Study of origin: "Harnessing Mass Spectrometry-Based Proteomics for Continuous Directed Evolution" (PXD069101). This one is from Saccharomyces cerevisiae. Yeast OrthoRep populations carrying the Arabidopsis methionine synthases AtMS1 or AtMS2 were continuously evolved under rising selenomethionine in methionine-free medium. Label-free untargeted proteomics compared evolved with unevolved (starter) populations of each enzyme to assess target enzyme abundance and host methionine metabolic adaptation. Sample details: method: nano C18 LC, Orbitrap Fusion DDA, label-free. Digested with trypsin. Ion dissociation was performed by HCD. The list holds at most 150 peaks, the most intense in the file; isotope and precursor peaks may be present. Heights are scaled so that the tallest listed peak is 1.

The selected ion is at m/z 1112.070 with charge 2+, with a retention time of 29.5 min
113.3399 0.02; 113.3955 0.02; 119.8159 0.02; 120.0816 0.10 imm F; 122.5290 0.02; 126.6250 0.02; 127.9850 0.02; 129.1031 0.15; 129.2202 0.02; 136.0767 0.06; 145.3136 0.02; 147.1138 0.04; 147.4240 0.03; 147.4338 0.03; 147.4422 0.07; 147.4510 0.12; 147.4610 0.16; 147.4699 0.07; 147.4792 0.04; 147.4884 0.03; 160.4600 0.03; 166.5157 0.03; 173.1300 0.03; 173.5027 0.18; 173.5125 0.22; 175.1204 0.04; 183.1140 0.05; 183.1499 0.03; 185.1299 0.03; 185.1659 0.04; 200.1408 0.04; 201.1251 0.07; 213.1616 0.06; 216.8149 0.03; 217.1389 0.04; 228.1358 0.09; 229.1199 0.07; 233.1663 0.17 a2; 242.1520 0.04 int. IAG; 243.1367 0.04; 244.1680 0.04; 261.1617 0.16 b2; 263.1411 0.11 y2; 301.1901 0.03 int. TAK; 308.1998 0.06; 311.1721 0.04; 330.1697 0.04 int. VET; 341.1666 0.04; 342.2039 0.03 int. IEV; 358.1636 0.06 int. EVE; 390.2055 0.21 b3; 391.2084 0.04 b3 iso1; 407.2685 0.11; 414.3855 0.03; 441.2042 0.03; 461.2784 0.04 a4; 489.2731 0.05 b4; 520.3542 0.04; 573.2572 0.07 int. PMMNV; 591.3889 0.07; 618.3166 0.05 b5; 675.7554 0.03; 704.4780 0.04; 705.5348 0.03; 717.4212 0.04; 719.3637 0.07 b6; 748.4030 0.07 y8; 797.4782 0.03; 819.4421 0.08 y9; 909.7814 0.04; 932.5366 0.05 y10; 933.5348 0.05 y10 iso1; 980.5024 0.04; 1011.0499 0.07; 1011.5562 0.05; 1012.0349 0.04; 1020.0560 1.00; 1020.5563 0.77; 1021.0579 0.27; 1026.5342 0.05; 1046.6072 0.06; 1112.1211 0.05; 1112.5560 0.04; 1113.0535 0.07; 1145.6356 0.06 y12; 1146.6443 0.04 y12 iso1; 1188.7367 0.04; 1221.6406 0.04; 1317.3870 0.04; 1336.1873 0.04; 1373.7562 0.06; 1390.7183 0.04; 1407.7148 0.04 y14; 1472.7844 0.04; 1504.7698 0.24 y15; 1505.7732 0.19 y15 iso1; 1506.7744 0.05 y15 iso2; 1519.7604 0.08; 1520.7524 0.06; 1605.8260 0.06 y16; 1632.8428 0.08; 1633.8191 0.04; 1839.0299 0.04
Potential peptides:
- FIEVETPMMNVIAGGATAKPF	very high
Modifications: none
Monoisotopic mass: 2222.1115 Da
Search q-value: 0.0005
Species: Saccharomyces cerevisiae
Precursor neutral mass: 2222.125 Da
Order taken from the database: F1-I2, N10-V11, G14-K19, P20-F21